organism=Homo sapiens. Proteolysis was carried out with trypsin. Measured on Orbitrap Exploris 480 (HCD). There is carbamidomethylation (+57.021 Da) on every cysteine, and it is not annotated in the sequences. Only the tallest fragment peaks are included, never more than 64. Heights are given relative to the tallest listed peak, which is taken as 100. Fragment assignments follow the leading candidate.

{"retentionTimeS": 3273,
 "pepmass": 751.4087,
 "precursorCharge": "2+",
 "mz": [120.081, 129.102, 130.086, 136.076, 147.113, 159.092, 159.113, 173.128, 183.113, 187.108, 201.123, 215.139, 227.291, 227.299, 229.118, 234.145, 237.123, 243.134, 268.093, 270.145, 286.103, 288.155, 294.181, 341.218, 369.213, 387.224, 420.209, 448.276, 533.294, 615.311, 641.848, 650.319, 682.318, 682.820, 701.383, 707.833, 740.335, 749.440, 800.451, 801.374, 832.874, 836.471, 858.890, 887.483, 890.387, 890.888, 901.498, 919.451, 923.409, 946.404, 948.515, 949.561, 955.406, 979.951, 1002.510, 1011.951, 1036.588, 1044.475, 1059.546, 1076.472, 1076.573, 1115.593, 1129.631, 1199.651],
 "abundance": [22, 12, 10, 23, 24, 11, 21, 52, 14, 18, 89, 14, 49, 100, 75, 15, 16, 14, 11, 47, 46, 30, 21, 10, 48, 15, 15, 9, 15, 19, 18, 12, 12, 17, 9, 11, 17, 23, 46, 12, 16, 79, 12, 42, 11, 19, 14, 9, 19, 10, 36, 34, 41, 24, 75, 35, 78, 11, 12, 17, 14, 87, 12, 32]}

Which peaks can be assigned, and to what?
ion	m/z
y_1-H2O	129.102
y_1-NH3	130.086
y_1	147.113
a_2	173.128
b_2-H2O	183.113
b_2	201.123
b_3-H2O	270.145
b_3	288.155
b_4-H2O	369.213
b_4	387.224
y_4	420.209
y_5	533.294
y_8	800.451
y_9	887.483
y_10	1002.510
y_11	1115.593

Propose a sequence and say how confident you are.
SISVIDSPGILSGEK (99%)